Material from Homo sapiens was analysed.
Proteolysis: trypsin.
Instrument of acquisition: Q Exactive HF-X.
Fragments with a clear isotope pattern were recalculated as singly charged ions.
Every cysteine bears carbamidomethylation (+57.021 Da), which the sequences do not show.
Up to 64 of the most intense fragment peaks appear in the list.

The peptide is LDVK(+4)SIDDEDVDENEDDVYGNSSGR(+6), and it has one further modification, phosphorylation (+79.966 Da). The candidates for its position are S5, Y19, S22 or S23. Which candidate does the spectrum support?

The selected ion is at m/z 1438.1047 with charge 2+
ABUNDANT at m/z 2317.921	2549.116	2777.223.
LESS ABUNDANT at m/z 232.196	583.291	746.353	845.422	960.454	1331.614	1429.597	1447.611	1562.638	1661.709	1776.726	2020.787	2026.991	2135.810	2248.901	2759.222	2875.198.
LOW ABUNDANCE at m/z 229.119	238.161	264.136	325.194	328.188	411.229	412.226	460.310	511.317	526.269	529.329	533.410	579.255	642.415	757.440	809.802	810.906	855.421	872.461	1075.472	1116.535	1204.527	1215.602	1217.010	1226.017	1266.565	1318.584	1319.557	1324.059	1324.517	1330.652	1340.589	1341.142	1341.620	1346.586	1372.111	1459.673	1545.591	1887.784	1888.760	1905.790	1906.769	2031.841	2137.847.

The modification is on S5: LDVK(+4)S(ph)IDDEDVDENEDDVYGNSSGR(+6). The ions y7 at 746.353, y8 at 845.422 and y13 at 1447.611 fit S5 and not Y19. Evidence: y7 at 746.353, y8 at 845.422 and y13 at 1447.611. Fits S5. Does not fit S22. It is S5, and not S23, that fits y7 at 746.353, y8 at 845.422 and y13 at 1447.611.

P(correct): 99%
Labelled peaks: y2 238.16, y3 325.19, y4 412.23, y5 526.27, y6 583.29, y7 746.35, y8 845.42, y9 960.45, y10 1075.47, y11 1204.53, y12 1318.58, y13 1447.61, y14 1562.64, y15 1661.71, y16 1776.73, y17 1905.79, y18 2020.79, y19 2135.81, y20 2248.90, y23^2+ 1324.06, b2 229.12, b3 328.19, b4 460.31, b7 855.42, y14-17 1545.59, y17-18 1887.78, y17-17 1888.76, y21-98 2317.92, y23-98 2549.12, b5-98 529.33, b6-98 642.42, b7-98 757.44, b8-98 872.46, b10-98 1116.54, b11-98 1215.60, b12-98 1330.65, b13-98 1459.67, p-17^2+ 1429.60, p 2875.20, int. VK(+4) 232.20